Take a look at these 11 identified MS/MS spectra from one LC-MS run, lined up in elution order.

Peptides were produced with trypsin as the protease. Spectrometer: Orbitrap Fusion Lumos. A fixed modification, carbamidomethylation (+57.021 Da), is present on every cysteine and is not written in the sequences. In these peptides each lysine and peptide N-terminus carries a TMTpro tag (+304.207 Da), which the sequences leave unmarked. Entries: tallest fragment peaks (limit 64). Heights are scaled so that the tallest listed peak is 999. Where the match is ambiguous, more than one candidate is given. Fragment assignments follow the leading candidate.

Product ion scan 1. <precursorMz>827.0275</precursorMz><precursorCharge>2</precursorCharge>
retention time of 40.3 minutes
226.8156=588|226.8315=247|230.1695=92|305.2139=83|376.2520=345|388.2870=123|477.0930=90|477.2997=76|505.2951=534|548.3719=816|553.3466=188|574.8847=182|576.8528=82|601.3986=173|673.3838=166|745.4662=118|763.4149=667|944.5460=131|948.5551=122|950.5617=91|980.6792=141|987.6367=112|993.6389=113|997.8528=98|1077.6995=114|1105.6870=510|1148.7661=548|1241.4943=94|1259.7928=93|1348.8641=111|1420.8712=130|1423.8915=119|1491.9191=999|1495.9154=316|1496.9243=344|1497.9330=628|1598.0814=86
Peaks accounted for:
y2 +PK	548.3719
y3 +K	980.6792
y5 +PA	1148.7661
y5++	574.8847
b1 +A	376.2520
b2 +E	505.2951
b4 +PA	673.3838
b5 +K	1105.6870
b5++	553.3466
y6-H2O	1259.7928
a2	477.2997
a5	1077.6995
int PAK	601.3986
whole tag	305.2139
Peptide candidates:
#1 AEPAKPK	95%
Mods: only the fixed ones; Chemical formula: C57[13C]21H132N12[15N]6O19; Precursor error: -2.3 ppm; Bonds covered: 4 of 6; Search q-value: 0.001

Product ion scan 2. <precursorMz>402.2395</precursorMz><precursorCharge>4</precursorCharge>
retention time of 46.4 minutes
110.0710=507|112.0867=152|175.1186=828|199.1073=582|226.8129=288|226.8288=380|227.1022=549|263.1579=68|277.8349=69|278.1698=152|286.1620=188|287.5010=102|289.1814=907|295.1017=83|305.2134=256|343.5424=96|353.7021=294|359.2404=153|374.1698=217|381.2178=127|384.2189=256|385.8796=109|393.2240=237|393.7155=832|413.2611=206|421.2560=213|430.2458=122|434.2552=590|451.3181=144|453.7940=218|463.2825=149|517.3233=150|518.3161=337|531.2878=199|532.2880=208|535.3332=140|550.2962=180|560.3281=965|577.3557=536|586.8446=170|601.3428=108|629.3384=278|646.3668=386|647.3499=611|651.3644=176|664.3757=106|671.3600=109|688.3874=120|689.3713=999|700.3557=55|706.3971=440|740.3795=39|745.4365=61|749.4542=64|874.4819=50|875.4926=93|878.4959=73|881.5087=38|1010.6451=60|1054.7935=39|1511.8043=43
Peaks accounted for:
y1 +K	451.3181
y4++ +WLR	453.7940
y5++ +E	518.3161
y6++ +H	586.8446
b1 +E	434.2552
b2++ +H	286.1620
b3 +E	700.3557
b6+++ +WLR	385.8796
imm. H	110.0710
imm. R-NH3	112.0867
whole tag	305.2134
Peptide candidates:
#1 EHEWLRK	90%
Mods: only the fixed ones; Chemical formula: C61[13C]14H118N16[15N]4O18; Precursor error: +0.3 ppm; Bonds covered: 4 of 6; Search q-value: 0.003

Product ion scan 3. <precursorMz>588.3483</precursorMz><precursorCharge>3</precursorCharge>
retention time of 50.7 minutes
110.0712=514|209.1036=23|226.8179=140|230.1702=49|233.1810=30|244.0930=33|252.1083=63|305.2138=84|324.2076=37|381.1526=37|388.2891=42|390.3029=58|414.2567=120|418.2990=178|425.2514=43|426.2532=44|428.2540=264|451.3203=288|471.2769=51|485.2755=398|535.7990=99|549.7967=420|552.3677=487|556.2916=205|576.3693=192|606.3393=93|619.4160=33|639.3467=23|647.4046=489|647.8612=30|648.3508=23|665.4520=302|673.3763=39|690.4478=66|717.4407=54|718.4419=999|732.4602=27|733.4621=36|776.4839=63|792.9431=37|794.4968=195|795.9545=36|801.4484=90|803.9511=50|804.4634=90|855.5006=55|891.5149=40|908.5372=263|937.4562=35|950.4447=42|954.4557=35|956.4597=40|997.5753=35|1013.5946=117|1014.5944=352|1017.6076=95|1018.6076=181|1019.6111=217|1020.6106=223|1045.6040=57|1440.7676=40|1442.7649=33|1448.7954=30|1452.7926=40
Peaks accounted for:
y1 +K	451.3203
y2 +T	552.3677
y3 +L	665.4520
y4 +E	794.4968
y5 +N	908.5372
y6 +H	1045.6040
y10++	673.3763
b1 +I	418.2990
b3 +SA	576.3693
b4 +A	647.4046
b5 +A	718.4419
b6 +H	855.5006
b6++	428.2540
b7++ +N	485.2755
b8++ +E	549.7967
b9++ +L	606.3393
y4-H2O	776.4839
y5-NH3	891.5149
b10-H2O++	647.8612
b10-NH3++	648.3508
a1	390.3029
a5	690.4478
int AH	209.1036
int NE	244.0930
int HN	252.1083
int HNE	381.1526
imm. H	110.0712
whole tag	305.2138
Peptide candidates:
#1 ISAAAHNELTK	99%
Mods: only the fixed ones; Chemical formula: C65[13C]14H133N17[15N]4O23; Precursor error: -0.2 ppm; Bonds covered: 9 of 10; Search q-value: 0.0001

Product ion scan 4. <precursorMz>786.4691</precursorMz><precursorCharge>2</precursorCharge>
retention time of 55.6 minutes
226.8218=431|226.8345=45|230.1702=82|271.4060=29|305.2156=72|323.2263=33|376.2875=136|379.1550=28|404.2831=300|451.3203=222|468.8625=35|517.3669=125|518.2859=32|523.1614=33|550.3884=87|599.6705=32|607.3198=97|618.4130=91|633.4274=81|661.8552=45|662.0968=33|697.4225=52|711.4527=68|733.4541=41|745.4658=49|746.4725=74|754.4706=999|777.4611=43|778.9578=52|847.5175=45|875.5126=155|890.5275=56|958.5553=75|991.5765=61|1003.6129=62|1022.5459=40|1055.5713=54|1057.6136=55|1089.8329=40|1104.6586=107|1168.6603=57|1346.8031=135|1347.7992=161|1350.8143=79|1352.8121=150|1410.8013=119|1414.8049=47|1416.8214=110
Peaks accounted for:
y1 +K	451.3203
y2 +V	550.3884
y3 +M[Oxidation]	697.4225
y6 +TQE	1055.5713
y7 +L	1168.6603
b1 +V	404.2831
b2 +L	517.3669
b3 +T	618.4130
b4 +Q	746.4725
b5 +E	875.5126
b6 +M[Oxidation]	1022.5459
y3-CH4SO	633.4274
y5-CH4SO	890.5275
y6-CH4SO	991.5765
y7-CH4SO	1104.6586
b6-CH4SO	958.5553
b7-CH4SO	1057.6136
a1	376.2875
a5	847.5175
parent-CH4SO++	754.4706
parent-H2O++	777.4611
whole tag	305.2156
Peptide candidates:
#1 VLTQEM[Oxidation]VK	99%
Mods: oxidation on M6; Chemical formula: C57[13C]14H124N12[15N]4O20S; Precursor error: -0.8 ppm; Bonds covered: 7 of 7; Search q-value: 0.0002

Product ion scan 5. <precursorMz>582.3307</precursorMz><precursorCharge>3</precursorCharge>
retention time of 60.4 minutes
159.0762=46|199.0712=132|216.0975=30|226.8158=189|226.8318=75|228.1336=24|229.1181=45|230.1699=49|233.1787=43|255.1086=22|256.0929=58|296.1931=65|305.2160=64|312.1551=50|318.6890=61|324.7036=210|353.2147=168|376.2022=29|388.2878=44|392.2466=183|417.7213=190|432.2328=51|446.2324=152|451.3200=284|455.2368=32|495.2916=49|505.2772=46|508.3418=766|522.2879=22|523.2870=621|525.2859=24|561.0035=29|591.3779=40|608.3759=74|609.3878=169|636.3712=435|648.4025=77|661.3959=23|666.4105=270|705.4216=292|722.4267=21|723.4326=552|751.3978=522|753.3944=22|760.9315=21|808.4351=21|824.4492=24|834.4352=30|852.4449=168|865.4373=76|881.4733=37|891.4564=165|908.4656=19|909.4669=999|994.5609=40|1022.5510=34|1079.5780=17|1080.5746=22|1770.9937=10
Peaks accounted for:
y1 +K	451.3200
y2 +G	508.3418
y3 +T	609.3878
y4 +G	666.4105
y5 +G	723.4326
b1 +S	392.2466
b2 +M	523.2870
b3 +I	636.3712
b4 +D	751.3978
b5 +T	852.4449
b6 +G	909.4669
b7 +I	1022.5510
b8 +G	1079.5780
y3-H2O	591.3779
y3-H2O++	296.1931
y4-H2O	648.4025
y4-H2O++	324.7036
y5-H2O	705.4216
y5-H2O++	353.2147
b2-H2O	505.2772
b5-H2O	834.4352
b6-H2O	891.4564
a2	495.2916
a3	608.3759
a5	824.4492
a6	881.4733
a7	994.5609
int TG	159.0762
int GGT	216.0975
int GIG	228.1336
int ID	229.1181
whole tag	305.2160
b8 isotope	1080.5746
Peptide candidates:
#1 SMIDTGIGGTGK	99%
Mods: only the fixed ones; Chemical formula: C62[13C]14H131N15[15N]4O24S; Precursor error: +0.9 ppm; Bonds covered: 11 of 11; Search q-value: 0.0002

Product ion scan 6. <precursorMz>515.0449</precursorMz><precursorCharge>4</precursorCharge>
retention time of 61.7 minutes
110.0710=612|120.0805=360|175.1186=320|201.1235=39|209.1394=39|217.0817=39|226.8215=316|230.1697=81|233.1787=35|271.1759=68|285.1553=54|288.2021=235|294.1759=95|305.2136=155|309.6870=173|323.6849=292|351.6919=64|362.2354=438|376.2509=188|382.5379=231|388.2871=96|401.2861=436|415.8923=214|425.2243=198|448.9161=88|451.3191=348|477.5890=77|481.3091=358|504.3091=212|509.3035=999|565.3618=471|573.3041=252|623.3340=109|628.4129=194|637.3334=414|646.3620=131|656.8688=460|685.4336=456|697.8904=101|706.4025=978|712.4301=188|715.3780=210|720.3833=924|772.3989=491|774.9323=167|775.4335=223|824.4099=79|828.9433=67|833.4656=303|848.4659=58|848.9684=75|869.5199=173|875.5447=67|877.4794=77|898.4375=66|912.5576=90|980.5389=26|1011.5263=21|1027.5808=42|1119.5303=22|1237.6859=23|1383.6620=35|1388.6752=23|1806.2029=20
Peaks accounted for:
y1 +R	175.1186
y2 +I	288.2021
y3 +L	401.2861
y5 +NI	628.4129
y6 +G	685.4336
y8 +QV	912.5576
y9 +D	1027.5808
y11++ +ER	656.8688
y12++ +V	706.4025
y13++ +H	774.9323
y14++ +F	848.4659
b1 +G	362.2354
b2 +F	509.3035
b3 +H	646.3620
b3++	323.6849
b7++	573.3041
b7+++	382.5379
b8++ +Q	637.3334
b8+++	425.2243
b10++ +VG	715.3780
b11++ +N	772.3989
b12++ +I	828.9433
y2-NH3	271.1759
y12-NH3++	697.8904
a2	481.3091
int QVG	285.1553
imm. H	110.0710
imm. F	120.0805
whole tag	305.2136
y13++ isotope	775.4335
y14++ isotope	848.9684
Peptide candidates:
#1 GFHVERDQVGNILIR	99%
Mods: only the fixed ones; Chemical formula: C85[13C]7H150N26[15N]2O25; Precursor error: +0.1 ppm; Bonds covered: 13 of 14; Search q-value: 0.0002
Probably co-isolated: AQTDLFNK, charge 3, m/z 515.64; its peaks: y1 451.3191, b2 504.3091, y2 565.3618, y3 712.4301, b4 720.3833, b5 833.4656, b6 980.5389

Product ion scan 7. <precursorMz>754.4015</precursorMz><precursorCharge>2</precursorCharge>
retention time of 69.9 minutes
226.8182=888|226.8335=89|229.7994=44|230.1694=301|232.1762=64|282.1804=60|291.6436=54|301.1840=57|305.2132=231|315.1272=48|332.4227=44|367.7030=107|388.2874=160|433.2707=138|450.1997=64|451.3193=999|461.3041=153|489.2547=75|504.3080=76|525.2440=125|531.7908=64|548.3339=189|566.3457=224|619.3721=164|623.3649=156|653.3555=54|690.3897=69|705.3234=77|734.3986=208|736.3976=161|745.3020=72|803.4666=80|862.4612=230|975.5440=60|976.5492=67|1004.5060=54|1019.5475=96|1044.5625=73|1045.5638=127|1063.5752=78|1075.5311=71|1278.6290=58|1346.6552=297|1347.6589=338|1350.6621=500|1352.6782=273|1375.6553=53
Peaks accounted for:
y3 +WQR	489.2547
y5 +SE	705.3234
y7 +WI	1004.5060
y8 +A	1075.5311
b1 +Q	433.2707
b2 +A	504.3080
b3 +W	690.3897
b4 +I	803.4666
b6 +SE	1019.5475
whole tag	305.2132
Peptide candidates:
#1 QAWISEWQR	90%
Mods: only the fixed ones; Chemical formula: C63[13C]7H103N17[15N]2O18; Precursor error: -1.3 ppm; Bonds covered: 5 of 8; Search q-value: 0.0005

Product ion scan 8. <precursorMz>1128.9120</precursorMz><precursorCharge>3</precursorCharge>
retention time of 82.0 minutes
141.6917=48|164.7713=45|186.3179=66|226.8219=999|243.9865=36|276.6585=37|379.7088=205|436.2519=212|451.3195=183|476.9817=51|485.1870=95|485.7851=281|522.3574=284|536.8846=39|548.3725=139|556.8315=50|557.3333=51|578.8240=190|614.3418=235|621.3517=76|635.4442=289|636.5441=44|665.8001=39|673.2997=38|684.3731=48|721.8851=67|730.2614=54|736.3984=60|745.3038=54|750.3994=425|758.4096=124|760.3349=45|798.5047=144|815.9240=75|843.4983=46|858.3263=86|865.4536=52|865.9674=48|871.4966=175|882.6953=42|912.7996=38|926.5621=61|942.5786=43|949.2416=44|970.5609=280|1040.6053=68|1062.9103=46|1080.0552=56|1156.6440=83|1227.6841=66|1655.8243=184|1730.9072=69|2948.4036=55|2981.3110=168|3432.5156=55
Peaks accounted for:
y1 +K	451.3195
y2 +A	522.3574
y3 +L	635.4442
y4 +Y	798.5047
y5 +Q	926.5621
y6 +N	1040.6053
y11	1655.8243
b3 +NTT	621.3517
b4 +H	758.4096
b4++	379.7088
b5 +L	871.4966
b5++	436.2519
b6 +V	970.5609
b6++	485.7851
b7 +W	1156.6440
b7++	578.8240
b8 +A	1227.6841
b8++	614.3418
b11++ +TGG	721.8851
b12++ +G	750.3994
b13++ +M	815.9240
b14++ +V	865.4536
b10-H2O++	684.3731
a5	843.4983
int PEEE	485.1870
Peptide candidates:
#1 NTTHLVWATGGGMVPEEEMNQYLAK	99%
Mods: only the fixed ones; Chemical formula: C137[13C]14H236N34[15N]4O45S2; Precursor error: +0.1 ppm; Bonds covered: 16 of 24; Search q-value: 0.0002

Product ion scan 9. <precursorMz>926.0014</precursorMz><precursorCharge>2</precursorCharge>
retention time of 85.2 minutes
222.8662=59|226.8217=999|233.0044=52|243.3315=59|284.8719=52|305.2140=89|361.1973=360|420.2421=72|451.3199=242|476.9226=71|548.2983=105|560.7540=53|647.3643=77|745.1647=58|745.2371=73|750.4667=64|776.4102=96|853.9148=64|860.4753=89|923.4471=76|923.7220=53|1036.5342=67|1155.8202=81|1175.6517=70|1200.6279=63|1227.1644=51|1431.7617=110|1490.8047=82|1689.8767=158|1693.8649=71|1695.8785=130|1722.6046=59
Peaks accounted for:
y2 +WR	361.1973
y10	1175.6517
y12 +QQ	1431.7617
b1 +D	420.2421
b2 +Q	548.2983
b5 +QAL	860.4753
b11	1490.8047
whole tag	305.2140
Peptide candidates:
#1 DQQALISTLTDWR	90%
Mods: only the fixed ones; Chemical formula: C75[13C]7H132N20[15N]2O26; Precursor error: +1.3 ppm; Bonds covered: 5 of 12; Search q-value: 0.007
Probably co-isolated: AGDVEM[Oxidation]LQDM[Oxidation]ILSATNEAVK, charge 3, m/z 925.82; its peaks: y1 451.3199, y4 750.4667, b5 776.4102, b6 923.4471, b7 1036.5342

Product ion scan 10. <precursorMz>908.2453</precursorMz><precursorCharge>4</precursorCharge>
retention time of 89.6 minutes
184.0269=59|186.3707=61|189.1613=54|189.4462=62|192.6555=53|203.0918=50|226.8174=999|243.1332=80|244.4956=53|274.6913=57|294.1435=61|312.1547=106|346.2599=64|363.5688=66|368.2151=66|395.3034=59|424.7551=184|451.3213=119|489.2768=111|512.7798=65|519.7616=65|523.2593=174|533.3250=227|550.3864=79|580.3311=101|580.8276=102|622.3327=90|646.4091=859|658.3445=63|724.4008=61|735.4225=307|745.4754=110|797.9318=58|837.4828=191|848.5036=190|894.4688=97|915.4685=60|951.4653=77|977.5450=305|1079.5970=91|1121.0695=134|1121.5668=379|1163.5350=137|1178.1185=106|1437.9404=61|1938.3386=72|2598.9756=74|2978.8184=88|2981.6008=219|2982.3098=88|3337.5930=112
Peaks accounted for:
y4	523.2593
y11++	797.9318
y17++	1121.0695
b3 +TDT	622.3327
b4 +L	735.4225
b5 +L	848.5036
b6 +E	977.5450
Peptide candidates:
#1 TDTLLEISVLPLDSYAKPDIEANYQGR	90%
Mods: only the fixed ones; Chemical formula: C150[13C]14H263N35[15N]4O52; Precursor error: +1.0 ppm; Bonds covered: 7 of 26; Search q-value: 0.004

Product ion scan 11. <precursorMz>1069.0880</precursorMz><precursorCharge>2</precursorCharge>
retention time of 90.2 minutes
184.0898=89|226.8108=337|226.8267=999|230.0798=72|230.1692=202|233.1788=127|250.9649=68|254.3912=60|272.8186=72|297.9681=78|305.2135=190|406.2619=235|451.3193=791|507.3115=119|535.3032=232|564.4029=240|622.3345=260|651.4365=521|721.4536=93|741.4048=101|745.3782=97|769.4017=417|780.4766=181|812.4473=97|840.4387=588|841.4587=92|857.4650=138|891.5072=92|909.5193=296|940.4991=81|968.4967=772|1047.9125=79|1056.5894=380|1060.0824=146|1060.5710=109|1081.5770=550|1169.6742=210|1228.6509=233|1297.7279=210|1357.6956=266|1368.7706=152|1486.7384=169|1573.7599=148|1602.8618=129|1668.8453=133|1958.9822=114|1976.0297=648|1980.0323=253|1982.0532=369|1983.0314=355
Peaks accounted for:
y1 +K	451.3193
y2 +L	564.4029
y3 +S	651.4365
y4 +E	780.4766
y5 +E	909.5193
y6 +F	1056.5894
y7 +L	1169.6742
y8 +Q	1297.7279
y9 +A	1368.7706
y11 +SF	1602.8618
b1 +T	406.2619
b2 +E	535.3032
b3 +S	622.3345
b4 +F	769.4017
b5 +A	840.4387
b6 +Q	968.4967
b7 +L	1081.5770
b8 +F	1228.6509
b9 +E	1357.6956
b10 +E	1486.7384
b11 +S	1573.7599
y5-H2O	891.5072
b12-H2O	1668.8453
a2	507.3115
a4	741.4048
a5	812.4473
a6	940.4991
parent-H2O++	1060.0824
parent-NH3++	1060.5710
whole tag	305.2135
Peptide candidates:
#1 TESFAQLFEESLK	99%
Mods: only the fixed ones; Chemical formula: C85[13C]14H155N17[15N]4O30; Precursor error: +0.7 ppm; Bonds covered: 12 of 12; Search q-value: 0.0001